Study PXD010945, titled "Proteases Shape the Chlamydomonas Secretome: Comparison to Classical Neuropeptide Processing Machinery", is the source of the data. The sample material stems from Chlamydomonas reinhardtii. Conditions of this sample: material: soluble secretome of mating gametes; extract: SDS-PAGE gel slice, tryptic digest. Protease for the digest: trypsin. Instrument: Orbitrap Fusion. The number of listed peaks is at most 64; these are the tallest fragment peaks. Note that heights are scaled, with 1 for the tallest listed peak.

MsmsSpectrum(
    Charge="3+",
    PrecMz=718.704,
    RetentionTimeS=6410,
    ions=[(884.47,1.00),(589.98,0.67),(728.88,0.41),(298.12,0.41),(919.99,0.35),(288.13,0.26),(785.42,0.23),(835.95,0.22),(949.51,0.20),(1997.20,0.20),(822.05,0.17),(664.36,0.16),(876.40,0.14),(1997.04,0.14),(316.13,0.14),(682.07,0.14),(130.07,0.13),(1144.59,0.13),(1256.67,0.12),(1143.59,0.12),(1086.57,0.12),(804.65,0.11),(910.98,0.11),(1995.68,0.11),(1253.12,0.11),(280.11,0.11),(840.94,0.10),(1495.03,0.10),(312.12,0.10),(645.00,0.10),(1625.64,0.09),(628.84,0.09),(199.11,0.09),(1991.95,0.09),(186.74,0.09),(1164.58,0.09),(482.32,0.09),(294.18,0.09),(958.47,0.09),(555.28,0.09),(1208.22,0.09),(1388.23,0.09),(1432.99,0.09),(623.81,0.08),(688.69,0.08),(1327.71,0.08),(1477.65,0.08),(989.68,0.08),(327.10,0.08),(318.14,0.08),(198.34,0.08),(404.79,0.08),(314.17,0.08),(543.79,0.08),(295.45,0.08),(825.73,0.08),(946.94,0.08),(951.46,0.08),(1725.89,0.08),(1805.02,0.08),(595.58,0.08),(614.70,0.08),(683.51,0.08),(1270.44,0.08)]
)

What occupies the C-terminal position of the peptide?
Arginine [R].

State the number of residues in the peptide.
Peptide length = 19 residues.

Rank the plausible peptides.
1. EWAPTIEALGHGEQTVLFR, 0.99

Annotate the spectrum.
884.47: y16++
589.98: y16+++
728.88: y13++
298.12: b2-H2O
919.99: y17++
288.13: a2
785.42: y14++
835.95: y15++
949.51: y8
664.36: y12++
316.13: b2
1144.59: y10 iso1
1256.67: y11
1143.59: y10
1086.57: y9
910.98: y17-H2O++
628.84: y11++
199.11: PT internal
1327.71: y12
314.17: IEA internal
543.79: y9++